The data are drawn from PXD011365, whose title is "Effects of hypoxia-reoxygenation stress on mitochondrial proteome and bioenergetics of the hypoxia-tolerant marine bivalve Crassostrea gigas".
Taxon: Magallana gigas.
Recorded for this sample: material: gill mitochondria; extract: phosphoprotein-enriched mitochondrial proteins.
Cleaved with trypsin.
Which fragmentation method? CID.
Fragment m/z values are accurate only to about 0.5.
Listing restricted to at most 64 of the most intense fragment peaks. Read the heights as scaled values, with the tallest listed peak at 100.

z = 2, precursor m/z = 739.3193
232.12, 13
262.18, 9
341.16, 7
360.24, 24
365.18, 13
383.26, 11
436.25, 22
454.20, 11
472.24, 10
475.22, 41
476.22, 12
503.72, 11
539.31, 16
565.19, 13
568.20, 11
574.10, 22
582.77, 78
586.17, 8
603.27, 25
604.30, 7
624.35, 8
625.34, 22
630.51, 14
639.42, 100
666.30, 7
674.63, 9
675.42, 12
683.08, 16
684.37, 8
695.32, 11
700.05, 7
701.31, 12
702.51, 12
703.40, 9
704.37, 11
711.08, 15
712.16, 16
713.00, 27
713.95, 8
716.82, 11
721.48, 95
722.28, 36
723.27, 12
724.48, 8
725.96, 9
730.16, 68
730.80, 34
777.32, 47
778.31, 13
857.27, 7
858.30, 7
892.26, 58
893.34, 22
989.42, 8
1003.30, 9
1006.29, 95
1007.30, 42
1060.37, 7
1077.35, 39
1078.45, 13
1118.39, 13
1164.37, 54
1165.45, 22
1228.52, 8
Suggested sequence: EALSANDC[Propionamide]QDQGR
Confidence: probable, 90%
Bonds covered: 10 of 12 | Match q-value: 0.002 | Measured neutral mass: 1476.624 Da
Ion assignments: 232.12: y2; 360.24: y3; 454.20: b5-H2O; 472.24: b5; 475.22: y4; 476.22: y4 iso1; 503.72: y8^2; 539.31: y9^2; 568.20: b6-H2O; 582.77: y10^2; 586.17: b6 or y5-NH3; 603.27: y5; 604.30: y5 iso1; 639.42: y11^2; 701.31: b7; 730.16: p-H2O^2; 777.32: y6; 778.31: y6 iso1; 857.27: b8-H2O; 858.30: b8-NH3; 892.26: y7; 893.34: y7 iso1; 1003.30: b9; 1006.29: y8; 1007.30: y8 iso1; 1060.37: y9-NH3; 1077.35: y9; 1078.45: y9 iso1; 1118.39: b10; 1164.37: y10; 1165.45: y10 iso1; 1228.52: b11-H2O